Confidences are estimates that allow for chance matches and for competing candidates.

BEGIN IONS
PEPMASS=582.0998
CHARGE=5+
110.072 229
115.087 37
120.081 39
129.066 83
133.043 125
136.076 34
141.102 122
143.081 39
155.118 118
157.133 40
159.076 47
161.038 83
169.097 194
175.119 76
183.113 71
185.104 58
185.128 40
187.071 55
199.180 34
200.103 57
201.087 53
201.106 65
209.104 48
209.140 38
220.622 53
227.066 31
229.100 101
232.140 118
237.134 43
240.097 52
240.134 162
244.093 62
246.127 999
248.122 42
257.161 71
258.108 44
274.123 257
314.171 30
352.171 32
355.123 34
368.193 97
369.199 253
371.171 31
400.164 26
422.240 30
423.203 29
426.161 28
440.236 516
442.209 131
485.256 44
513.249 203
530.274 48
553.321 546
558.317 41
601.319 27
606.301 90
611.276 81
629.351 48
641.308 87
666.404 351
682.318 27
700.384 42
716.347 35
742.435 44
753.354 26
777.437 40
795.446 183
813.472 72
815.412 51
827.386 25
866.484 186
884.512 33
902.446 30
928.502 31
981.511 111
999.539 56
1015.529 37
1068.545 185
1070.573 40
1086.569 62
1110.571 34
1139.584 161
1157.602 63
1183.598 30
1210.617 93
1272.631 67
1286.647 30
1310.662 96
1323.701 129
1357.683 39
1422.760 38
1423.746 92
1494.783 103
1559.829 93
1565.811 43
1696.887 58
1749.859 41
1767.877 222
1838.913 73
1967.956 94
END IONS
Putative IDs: {"C[Carbamidomethyl]LPAAQQDAALAHHVLAASDAELLAHGR": 0.99}
Molecular formula: C124H200N40O39S | Monoisotopic mass: 2905.4617 Da | Precursor mass error: +0.3 ppm | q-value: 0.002 | Neutral mass: 2905.463 Da | Peptide ends: one end was not made by the enzyme | Order not fixed by the main ion series: C1-L2, Q7-H13
Ions assigned:
ion	m/z
a2	246.127
y5	553.321
y4	440.236
y6	666.404
b2	274.123
y3	369.199
imm H	110.072
b5	513.249
internal PA	169.097
y8	866.484
y10	1068.545
y7	795.446
internal PAA	240.134
y11	1139.584
b4	442.209
y13	1323.701
a1	133.043
internal PA-CO	141.102
y2	232.140
y9	981.511
internal PAAQ	368.193
y15	1559.829
y12	1210.617
b6	641.308
internal PAAQQD	611.276
y1	175.119
internal QD	244.093
y3++	185.104
internal AQ	200.103
internal DA	187.071
internal AE	201.087
y4++	220.622
internal AH	209.104
internal AS	159.076
a5	485.256
internal DAA	258.108
internal HV	237.134
internal AL	185.128
internal AL-CO	157.133
y7-H2O	777.437
b27-H2O++	1357.683
internal AA	143.081
y14	1422.760
internal HV-CO	209.140
internal AA-CO	115.087
y3-NH3	352.171
b3	371.171
internal AEL	314.171

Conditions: Organisms in this study: Spodoptera frugiperda and Trichoplusia ni. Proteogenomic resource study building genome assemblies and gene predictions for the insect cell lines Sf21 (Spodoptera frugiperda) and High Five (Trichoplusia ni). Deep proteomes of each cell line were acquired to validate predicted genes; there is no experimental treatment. Experimental condition: strain: Sf21; material: cells; extract: tryptic peptides, high pH reversed-phase prefractionated; method: MaxQuant Andromeda peak list, HCD FTMS. Digested with trypsin. Processing: isotope clusters collapsed and converted to charge 1; other peaks left as measured.